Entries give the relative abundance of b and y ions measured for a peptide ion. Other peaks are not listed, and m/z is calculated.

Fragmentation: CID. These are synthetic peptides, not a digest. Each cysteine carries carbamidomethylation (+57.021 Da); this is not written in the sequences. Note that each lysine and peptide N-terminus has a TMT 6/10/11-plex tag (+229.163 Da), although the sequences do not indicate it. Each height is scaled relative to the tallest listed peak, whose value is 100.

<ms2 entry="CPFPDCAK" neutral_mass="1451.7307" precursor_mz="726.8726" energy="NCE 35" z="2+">
<mass>361.689 376.276 390.201 410.215 447.313 483.749 487.254 532.276 607.344 634.322 819.423 846.402 966.492 1006.432 1063.544 1077.469</mass>
<height>21 8 43 5 4 1 2 2 58 21 41 47 5 2 100 5</height>
<annotation>"y(4) 2+" "y(1)" "b(1)" "y(5) 2+" "y(2)" "y(6) 2+" "b(2)" "y(7) 2+" "y(3)" "b(3)" "y(5)" "b(5)" "y(6)" "b(6)" "y(7)" "b(7)"</annotation>
</ms2>

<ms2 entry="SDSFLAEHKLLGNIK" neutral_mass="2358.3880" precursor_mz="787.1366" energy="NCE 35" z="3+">
<mass>317.202 376.276 387.258 432.229 443.800 489.360 519.261 558.780 603.403 622.429 660.424 666.330 690.958 737.409 755.479 773.508 779.414 790.998 793.951 847.540 850.451 879.004 886.592 921.074 936.025 964.590 979.493 992.567 1022.104 1116.552 1243.850 1380.909 1509.952</mass>
<height>6 72 2 27 2 27 5 6 17 27 61 17 73 100 38 73 6 5 29 5 76 26 51 22 30 61 50 43 12 17 5 2 1</height>
<annotation>"b(1)" "y(1)" "y(5) 2+" "b(2)" "y(6) 2+" "y(2)" "b(3)" "b(8) 2+" "y(3)" "y(7) 2+" "y(4)" "b(4)" "y(8) 2+" "b(9) 2+" "y(9) 2+" "y(5)" "b(5)" "y(10) 2+" "b(10) 2+" "y(11) 2+" "b(6)" "b(12) 2+" "y(6)" "y(12) 2+" "b(13) 2+" "y(13) 2+" "b(7)" "b(14) 2+" "y(14) 2+" "b(8)" "y(7)" "y(8)" "y(9)"</annotation>
</ms2>

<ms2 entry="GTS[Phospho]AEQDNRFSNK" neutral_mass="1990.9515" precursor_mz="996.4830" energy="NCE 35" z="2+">
<mass>287.192 376.276 388.239 490.319 497.785 555.238 577.351 619.328 626.275 634.777 708.311 719.368 724.419 751.827 755.317 802.867 808.849 853.391 880.520 883.376 1109.590 1112.446 1237.649 1268.547 1366.691 1415.615 1437.728 1502.647 1604.727 1616.690 1705.774</mass>
<height>2 37 11 38 16 19 23 13 3 1 11 31 42 19 52 11 85 13 100 25 15 9 62 21 11 7 52 5 2 17 3</height>
<annotation>"b(1)" "y(1)" "b(2)" "y(2)" "y(6) 2+" "b(3)" "y(3)" "y(8) 2+" "b(4)" "b(9) 2+" "b(10) 2+" "y(10) 2+" "y(4)" "b(11) 2+" "b(5)" "y(11) 2+" "b(12) 2+" "y(12) 2+" "y(5)" "b(6)" "y(7)" "b(8)" "y(8)" "b(9)" "y(9)" "b(10)" "y(10)" "b(11)" "y(11)" "b(12)" "y(12)"</annotation>
</ms2>

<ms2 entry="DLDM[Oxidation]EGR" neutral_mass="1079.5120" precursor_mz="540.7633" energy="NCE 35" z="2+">
<mass>175.119 232.140 345.197 361.183 458.281 573.308 623.245 720.344 736.329 849.386 906.408</mass>
<height>3 46 15 2 4 100 2 5 12 34 7</height>
<annotation>"y(1)" "y(2)" "b(1)" "y(3)" "b(2)" "b(3)" "y(5)" "b(4)" "y(6)" "b(5)" "b(6)"</annotation>
</ms2>

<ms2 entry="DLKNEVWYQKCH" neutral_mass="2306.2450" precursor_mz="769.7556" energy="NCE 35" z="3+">
<mass>316.107 337.186 345.197 401.216 408.273 458.281 465.295 482.747 529.816 575.787 579.350 625.321 672.390 673.365 689.842 746.864 753.922 801.424 815.539 817.951 925.493 929.582 964.487 982.035 996.580 1058.625 1076.595 1150.567 1157.693 1249.635 1343.772 1378.677 1506.836 1634.894</mass>
<height>4 2 19 2 4 4 18 9 70 11 77 7 65 32 9 16 40 19 5 26 11 5 33 21 33 12 100 35 14 11 4 2 4 2</height>
<annotation>"y(2)" "y(3) 2+" "b(1)" "y(4) 2+" "b(3) 2+" "b(2)" "b(4) 2+" "y(5) 2+" "b(5) 2+" "y(6) 2+" "b(6) 2+" "y(7) 2+" "b(7) 2+" "y(3)" "y(8) 2+" "y(9) 2+" "b(8) 2+" "y(4)" "b(3)" "b(9) 2+" "y(10) 2+" "b(4)" "y(5)" "y(11) 2+" "b(10) 2+" "b(5)" "b(11) 2+" "y(6)" "b(6)" "y(7)" "b(7)" "y(8)" "b(8)" "b(9)"</annotation>
</ms2>

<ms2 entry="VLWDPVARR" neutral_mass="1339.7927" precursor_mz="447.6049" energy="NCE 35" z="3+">
<mass>175.119 299.693 402.257 583.848 743.429</mass>
<height>2 100 3 1 26</height>
<annotation>"y(1)" "y(5) 2+" "y(3)" "b(8) 2+" "b(4)"</annotation>
</ms2>

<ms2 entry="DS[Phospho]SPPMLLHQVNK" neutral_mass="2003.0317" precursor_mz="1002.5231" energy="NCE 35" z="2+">
<mass>345.197 376.276 484.298 490.319 512.195 589.387 599.228 606.360 654.887 696.280 703.413 708.333 717.446 746.929 757.867 814.889 830.428 854.505 924.374 967.589 1037.458 1080.673 1150.542 1287.601 1308.766 1405.819 1415.659 1492.851 1514.728 1628.771 1659.849</mass>
<height>12 19 3 12 4 7 2 1 2 5 12 2 14 5 3 100 18 22 20 15 6 7 8 8 7 50 3 23 3 5 8</height>
<annotation>"b(1)" "y(1)" "y(6) 2+" "y(2)" "b(2)" "y(3)" "b(3)" "y(8) 2+" "y(9) 2+" "b(4)" "y(10) 2+" "b(10) 2+" "y(4)" "y(11) 2+" "b(11) 2+" "b(12) 2+" "y(12) 2+" "y(5)" "b(6)" "y(6)" "b(7)" "y(7)" "b(8)" "b(9)" "y(9)" "y(10)" "b(10)" "y(11)" "b(11)" "b(12)" "y(12)"</annotation>
</ms2>

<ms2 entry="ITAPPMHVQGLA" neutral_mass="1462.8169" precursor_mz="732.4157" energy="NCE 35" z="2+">
<mass>343.254 388.219 444.302 475.250 487.287 489.276 515.339 538.810 602.839 612.392 624.346 631.350 687.892 709.445 755.387 840.485 852.440 949.492 977.544 1020.530 1076.612 1121.577</mass>
<height>75 4 33 11 4 35 18 39 49 2 5 93 100 12 2 25 2 14 16 4 14 4</height>
<annotation>"b(1)" "y(4)" "b(2)" "y(9) 2+" "y(5)" "b(7) 2+" "b(3)" "b(8) 2+" "b(9) 2+" "b(4)" "y(6)" "b(10) 2+" "b(11) 2+" "b(5)" "y(7)" "b(6)" "y(8)" "y(9)" "b(7)" "y(10)" "b(8)" "y(11)"</annotation>
</ms2>

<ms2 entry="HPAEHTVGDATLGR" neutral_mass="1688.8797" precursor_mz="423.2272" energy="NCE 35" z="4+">
<mass>173.116 175.119 223.640 232.140 232.645 259.158 268.163 301.494 332.684 334.517 342.849 345.224 353.524 367.229 385.863 391.867 394.717 401.214 409.542 415.546 441.893 445.241 446.272 449.228 451.738 464.282 501.272 505.930 517.309 529.783 578.291 587.296 613.810 622.815 632.336 662.336 664.362 673.339 689.358</mass>
<height>11 6 11 56 6 6 8 25 6 64 3 100 17 50 17 97 8 31 39 86 56 6 58 36 53 3 14 6 19 14 14 53 22 89 6 3 50 36 83</height>
<annotation>"y(3) 2+" "y(1)" "y(4) 2+" "y(2)" "b(2) 2+" "y(5) 2+" "b(3) 2+" "b(6) 3+" "b(4) 2+" "b(7) 3+" "y(10) 3+" "y(3)" "b(8) 3+" "b(1)" "y(11) 3+" "b(9) 3+" "y(8) 2+" "b(5) 2+" "y(12) 3+" "b(10) 3+" "y(13) 3+" "y(9) 2+" "y(4)" "b(11) 3+" "b(6) 2+" "b(2)" "b(7) 2+" "b(13) 3+" "y(5)" "b(8) 2+" "y(11) 2+" "b(9) 2+" "y(12) 2+" "b(10) 2+" "y(6)" "y(13) 2+" "b(4)" "b(11) 2+" "y(7)"</annotation>
</ms2>

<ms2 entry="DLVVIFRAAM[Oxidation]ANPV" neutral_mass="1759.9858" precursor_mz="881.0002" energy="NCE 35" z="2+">
<mass>345.197 458.281 536.839 557.350 607.877 656.418 681.394 708.905 716.913 769.502 773.934 822.461 845.430 916.570 992.498 1072.672 1105.582 1143.709 1204.651 1214.746 1303.719 1361.781 1416.803 1432.818 1546.861</mass>
<height>9 9 2 14 3 12 7 4 9 11 100 18 3 4 5 3 8 2 9 6 5 1 4 3 8</height>
<annotation>"b(1)" "b(2)" "b(7) 2+" "b(3)" "b(9) 2+" "b(4)" "b(10) 2+" "y(13) 2+" "b(11) 2+" "b(5)" "b(12) 2+" "b(13) 2+" "y(8)" "b(6)" "y(9)" "b(7)" "y(10)" "b(8)" "y(11)" "b(9)" "y(12)" "b(10)" "y(13)" "b(11)" "b(12)"</annotation>
</ms2>

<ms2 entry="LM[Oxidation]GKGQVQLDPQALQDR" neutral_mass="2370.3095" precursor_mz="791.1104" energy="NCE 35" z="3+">
<mass>545.328 594.862 658.892 715.434 772.947 827.437 921.021 942.464 1015.039 1055.548 1099.106 1183.607</mass>
<height>6 6 6 6 66 100 3 6 3 3 14 3</height>
<annotation>"b(6) 2+" "b(7) 2+" "b(8) 2+" "b(9) 2+" "b(10) 2+" "y(7)" "b(13) 2+" "y(8)" "y(16) 2+" "y(9)" "b(16) 2+" "y(10)"</annotation>
</ms2>

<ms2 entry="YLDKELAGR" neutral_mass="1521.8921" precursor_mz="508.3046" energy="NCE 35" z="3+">
<mass>175.119 303.178 393.234 416.262 451.785 489.805 545.304 554.326 565.840 610.868 621.345 646.387 674.897</mass>
<height>4 2 8 19 100 8 2 33 9 19 39 30 30</height>
<annotation>"y(1)" "y(3)" "b(1)" "y(4)" "y(6) 2+" "b(4) 2+" "y(5)" "b(5) 2+" "y(8) 2+" "b(6) 2+" "b(3)" "b(7) 2+" "b(8) 2+"</annotation>
</ms2>